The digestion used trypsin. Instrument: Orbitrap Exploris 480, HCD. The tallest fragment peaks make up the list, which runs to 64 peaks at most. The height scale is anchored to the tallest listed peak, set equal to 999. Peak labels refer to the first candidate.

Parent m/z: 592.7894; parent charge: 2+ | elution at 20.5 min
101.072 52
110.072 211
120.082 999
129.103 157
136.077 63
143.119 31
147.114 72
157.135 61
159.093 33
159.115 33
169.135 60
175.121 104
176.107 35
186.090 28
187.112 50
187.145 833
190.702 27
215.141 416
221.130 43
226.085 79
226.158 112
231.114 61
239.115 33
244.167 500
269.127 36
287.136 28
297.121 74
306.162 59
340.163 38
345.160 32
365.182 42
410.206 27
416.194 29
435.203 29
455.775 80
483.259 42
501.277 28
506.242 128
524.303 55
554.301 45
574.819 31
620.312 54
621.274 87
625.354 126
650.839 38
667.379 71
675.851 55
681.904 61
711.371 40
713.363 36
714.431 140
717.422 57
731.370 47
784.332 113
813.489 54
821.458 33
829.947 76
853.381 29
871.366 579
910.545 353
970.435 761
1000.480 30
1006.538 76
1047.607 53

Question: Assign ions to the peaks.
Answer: {"175.121": "y1", "306.162": "y2", "435.203": "y3", "506.242": "y4", "621.274": "y5", "784.332": "y6", "871.366": "y7", "970.435": "y8", "215.141": "b2", "187.145": "a2", "136.077": "Y immonium"}

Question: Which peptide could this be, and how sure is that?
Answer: {"TIVSYDAEMR": "near certain, 99%"}

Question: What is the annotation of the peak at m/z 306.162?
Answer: That's y2 at m/z 306.162, in other words the last 2 residues (MR), charge 1+.

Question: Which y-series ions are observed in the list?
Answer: y1, y2, y3, y4, y5, y6, y7 and y8.

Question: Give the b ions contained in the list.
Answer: b2.